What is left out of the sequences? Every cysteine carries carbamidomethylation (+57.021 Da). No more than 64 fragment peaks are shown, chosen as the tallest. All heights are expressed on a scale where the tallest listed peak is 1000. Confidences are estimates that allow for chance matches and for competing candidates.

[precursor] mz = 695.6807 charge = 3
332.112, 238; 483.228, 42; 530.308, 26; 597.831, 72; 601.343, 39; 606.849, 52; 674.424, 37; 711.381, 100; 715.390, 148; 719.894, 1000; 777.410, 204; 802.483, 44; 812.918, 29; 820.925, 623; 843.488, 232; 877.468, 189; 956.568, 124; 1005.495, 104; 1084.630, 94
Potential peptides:
1. SDEISDPEQQIKNANQIR | 99%
Chemical formula: C85H141N27O34 | Mass error: +3.3 ppm | Intensity explained: 90% | Bonds covered: 11 of 17 | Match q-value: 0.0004 | Order taken from the database: S1-E3, P7-E8, N15-R18
Assigned peaks: {"530.31": "y4", "601.34": "y5", "715.39": "y6", "843.49": "y7", "956.57": "y8", "1084.63": "y9", "606.85": "y10^2", "719.89": "y12^2", "777.41": "y13^2", "820.93": "y14^2", "877.47": "y15^2", "332.11": "b3", "711.38": "y12-17^2"}

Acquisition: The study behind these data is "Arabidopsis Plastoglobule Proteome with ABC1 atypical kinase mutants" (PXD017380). This one is from Arabidopsis thaliana. Recorded for this sample: strain: Col-0; time: 2.5 weeks growth; medium: soil, 16 hour photoperiod. Proteins were cut into peptides with trypsin. Spectra were acquired on Q Exactive.